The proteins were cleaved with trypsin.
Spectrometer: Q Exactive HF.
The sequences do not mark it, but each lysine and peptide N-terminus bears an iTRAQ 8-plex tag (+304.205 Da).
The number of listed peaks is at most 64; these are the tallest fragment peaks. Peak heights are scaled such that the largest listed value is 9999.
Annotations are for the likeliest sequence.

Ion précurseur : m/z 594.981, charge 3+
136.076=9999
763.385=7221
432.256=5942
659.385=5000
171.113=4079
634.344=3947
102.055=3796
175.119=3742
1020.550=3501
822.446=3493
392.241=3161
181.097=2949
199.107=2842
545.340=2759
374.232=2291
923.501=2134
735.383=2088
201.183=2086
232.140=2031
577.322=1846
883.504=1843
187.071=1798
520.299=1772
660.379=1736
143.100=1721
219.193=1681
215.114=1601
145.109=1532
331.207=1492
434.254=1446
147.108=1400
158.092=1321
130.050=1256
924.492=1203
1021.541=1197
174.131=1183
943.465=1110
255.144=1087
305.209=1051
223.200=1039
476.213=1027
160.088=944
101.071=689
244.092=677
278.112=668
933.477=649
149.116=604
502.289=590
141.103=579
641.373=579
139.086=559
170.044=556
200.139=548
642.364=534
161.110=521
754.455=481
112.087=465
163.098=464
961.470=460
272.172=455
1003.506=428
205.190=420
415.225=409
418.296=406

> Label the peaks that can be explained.
101.071 is Q immonium, 102.055 is E immonium, 112.087 is R-NH3 immonium, 136.076 is Y immonium, 158.092 is y(1)-NH3, 171.113 is PT-CO internal, 175.119 is y(1), 181.097 is PT-H2O internal, 187.071 is GE internal, 199.107 is PT internal, 215.114 is y(2)-NH3, 232.140 is y(2), 244.092 is GGE internal, 278.112 is YN internal, 331.207 is y(3), 392.241 is b(1), 415.225 is y(4)-NH3, 432.256 is y(4), 476.213 is PTYN internal, 502.289 is b(2)-H2O, 520.299 is b(2), 545.340 is y(5), 577.322 is b(3), 634.344 is b(4), 641.373 is y(6)-H2O, 642.364 is y(6)-NH3, 659.385 is y(6), 763.385 is b(5), 822.446 is y(7), 923.501 is y(8), 943.465 is b(7)-H2O, 1003.506 is y(9)-NH3, 1020.550 is y(9)

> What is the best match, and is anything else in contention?
SQGGEPTYNITVGR
Estimated probability: 99%

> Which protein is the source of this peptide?
Profilin (A0A3Q1EZ21), residues 91 to 104.

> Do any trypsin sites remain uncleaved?
No missed sites.